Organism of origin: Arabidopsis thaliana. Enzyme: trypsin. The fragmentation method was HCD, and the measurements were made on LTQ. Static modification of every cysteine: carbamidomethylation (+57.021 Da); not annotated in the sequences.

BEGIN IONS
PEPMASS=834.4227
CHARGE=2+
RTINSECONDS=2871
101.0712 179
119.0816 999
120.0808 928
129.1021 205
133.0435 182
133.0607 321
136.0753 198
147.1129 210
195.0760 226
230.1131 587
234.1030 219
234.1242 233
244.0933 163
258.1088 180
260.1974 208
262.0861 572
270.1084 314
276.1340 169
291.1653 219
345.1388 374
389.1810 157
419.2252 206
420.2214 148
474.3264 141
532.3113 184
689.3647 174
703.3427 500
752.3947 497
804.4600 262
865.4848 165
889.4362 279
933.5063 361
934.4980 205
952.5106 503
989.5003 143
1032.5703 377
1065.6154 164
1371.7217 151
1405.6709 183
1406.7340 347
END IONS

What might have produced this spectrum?
TCSSSLVEGSWTILK - near certain, 99%

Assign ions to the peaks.
y(1)-H2O	129.1021
Imm-C(cam)	133.0435
y(1)	147.1129
y(2)	260.1974
b(2)	262.0861
y(4)	474.3264
y(7)	804.4600
y(8)	933.5063
y(9)	1032.5703
y(13)	1406.7340

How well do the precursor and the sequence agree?
With a calculated m/z of 834.4191, the error comes to +4.3 ppm.

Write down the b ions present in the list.
b2.